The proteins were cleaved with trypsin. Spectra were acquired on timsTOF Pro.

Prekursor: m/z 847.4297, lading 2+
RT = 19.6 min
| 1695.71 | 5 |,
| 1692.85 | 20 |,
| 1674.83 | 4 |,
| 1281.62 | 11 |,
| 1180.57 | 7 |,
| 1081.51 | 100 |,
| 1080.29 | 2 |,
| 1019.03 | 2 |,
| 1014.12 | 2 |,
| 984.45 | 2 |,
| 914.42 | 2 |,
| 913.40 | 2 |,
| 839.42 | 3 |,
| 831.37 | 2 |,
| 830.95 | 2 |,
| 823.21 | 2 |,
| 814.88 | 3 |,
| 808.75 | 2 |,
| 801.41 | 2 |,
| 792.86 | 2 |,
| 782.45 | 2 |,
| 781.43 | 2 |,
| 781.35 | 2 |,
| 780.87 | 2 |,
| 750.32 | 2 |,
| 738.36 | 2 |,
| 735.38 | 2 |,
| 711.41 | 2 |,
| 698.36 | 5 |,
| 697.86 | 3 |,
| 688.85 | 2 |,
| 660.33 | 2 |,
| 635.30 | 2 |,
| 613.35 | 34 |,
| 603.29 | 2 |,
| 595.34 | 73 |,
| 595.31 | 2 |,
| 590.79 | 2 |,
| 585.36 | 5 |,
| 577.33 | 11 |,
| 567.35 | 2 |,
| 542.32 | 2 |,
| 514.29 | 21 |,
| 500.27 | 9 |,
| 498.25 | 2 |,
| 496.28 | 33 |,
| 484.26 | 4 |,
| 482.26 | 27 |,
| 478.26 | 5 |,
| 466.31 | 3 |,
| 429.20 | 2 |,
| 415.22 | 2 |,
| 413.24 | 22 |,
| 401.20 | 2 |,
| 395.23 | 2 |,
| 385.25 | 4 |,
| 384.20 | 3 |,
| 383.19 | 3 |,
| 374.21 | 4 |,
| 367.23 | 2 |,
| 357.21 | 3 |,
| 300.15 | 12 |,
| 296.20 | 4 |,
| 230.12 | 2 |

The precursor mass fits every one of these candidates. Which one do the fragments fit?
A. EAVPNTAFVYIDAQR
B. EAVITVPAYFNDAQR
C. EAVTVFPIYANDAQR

Answer B: EAVITVPAYFNDAQR. Compare the matched b and y ions: 3 for A, 12 for B and 6 for C.

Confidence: 0.99
Matched peaks:
- 374.21: y3 +AQR
- 603.29: y5 +ND
- 984.45: y8 +AYF
- 1081.51: y9 +P
- 1180.57: y10 +V
- 590.79: y10^2
- 1281.62: y11 +T
- 697.86: y12^2 +I
- 300.15: b3 +EAV
- 413.24: b4 +I
- 514.29: b5 +T
- 613.35: b6 +V
- 688.85: y12-H2O^2
- 395.23: b4-H2O
- 496.28: b5-H2O
- 595.34: b6-H2O
- 585.36: a6